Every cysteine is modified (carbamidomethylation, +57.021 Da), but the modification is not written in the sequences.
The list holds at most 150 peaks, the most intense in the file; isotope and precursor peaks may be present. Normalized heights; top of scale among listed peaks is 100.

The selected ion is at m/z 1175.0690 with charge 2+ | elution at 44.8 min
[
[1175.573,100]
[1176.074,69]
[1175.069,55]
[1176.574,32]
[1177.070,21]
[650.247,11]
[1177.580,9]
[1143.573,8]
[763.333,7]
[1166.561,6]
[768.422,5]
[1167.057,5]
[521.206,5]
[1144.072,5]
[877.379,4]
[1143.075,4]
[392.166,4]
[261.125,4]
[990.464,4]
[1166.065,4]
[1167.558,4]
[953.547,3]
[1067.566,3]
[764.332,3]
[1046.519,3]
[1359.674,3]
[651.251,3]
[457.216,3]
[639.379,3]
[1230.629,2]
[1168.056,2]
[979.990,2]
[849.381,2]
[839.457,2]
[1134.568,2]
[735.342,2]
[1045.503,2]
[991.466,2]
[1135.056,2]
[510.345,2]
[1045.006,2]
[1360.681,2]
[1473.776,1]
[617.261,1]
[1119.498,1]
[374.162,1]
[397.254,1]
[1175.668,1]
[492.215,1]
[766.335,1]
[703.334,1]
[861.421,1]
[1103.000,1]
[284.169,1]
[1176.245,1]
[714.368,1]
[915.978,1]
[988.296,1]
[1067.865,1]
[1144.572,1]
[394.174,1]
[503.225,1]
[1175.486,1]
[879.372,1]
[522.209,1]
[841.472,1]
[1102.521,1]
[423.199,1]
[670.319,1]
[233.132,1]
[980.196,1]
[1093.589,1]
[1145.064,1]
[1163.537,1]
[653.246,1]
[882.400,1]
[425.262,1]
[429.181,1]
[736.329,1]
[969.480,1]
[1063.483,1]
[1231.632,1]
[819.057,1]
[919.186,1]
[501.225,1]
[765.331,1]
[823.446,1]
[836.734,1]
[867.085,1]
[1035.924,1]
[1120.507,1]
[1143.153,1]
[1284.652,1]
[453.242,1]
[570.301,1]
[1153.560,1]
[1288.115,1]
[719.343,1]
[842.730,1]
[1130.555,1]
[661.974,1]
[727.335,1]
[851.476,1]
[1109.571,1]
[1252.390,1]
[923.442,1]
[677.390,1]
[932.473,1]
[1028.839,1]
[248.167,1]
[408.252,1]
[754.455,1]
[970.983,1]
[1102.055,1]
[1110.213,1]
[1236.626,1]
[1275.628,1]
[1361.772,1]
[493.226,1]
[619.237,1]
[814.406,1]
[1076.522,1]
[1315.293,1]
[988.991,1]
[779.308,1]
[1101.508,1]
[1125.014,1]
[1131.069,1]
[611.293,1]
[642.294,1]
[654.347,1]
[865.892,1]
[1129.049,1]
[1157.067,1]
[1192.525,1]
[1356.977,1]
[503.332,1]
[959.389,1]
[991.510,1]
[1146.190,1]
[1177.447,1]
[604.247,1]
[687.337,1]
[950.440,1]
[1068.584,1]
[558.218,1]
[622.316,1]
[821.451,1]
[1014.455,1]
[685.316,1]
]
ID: M[+15.9949]IMEELNIEYDLAEELLHK (99%)
Mods: oxidation on M1; Formula: C103H165N23O35S2; Share of listed intensity explained: 70%; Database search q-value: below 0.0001; Stretches of unproven order: M1-I2, D11-L12, E15-L16, H18-K19
Matched peaks: 284.169: y2, 397.254: y3, 639.379: y5, 768.422: y6, 839.457: y7, 1067.566: y9, 1230.629: y10, 1359.674: y11, 1045.006: y17(2+), 261.125: b2, 392.166: b3, 521.206: b4, 650.247: b5, 763.333: b6, 877.379: b7, 990.464: b8, 1119.498: b9, 821.451: y7-H2O, 970.983: y16-NH3(2+), 233.132: a2, 735.342: a6, 849.381: a7, 1166.065: p-H2O(2+), 1166.561: p-NH3(2+), 1175.069: p(2+), 522.209: b4 iso1, 651.251: b5 iso1, 764.332: b6 iso1, 765.331: b6 iso2, 991.466: b8 iso1, 1045.503: y17(2+) iso1, 1120.507: b9 iso1, 1167.057: p-NH3(2+) iso1, 1167.558: p-NH3(2+) iso2, 1168.056: p-NH3(2+) iso3, 1175.573: p(2+) iso1, 1176.074: p(2+) iso2, 1176.574: p(2+) iso3, 1231.632: y10 iso1, 1360.681: y11 iso1

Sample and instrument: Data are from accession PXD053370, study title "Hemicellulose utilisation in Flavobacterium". The biological source of the sample is Flavobacterium sp. F52. The sample: strain: DSM2064 (UW101); material: whole cells; medium: minimal A medium with xyloglucan. The proteins underwent trypsin digestion. The instrument was Orbitrap Fusion.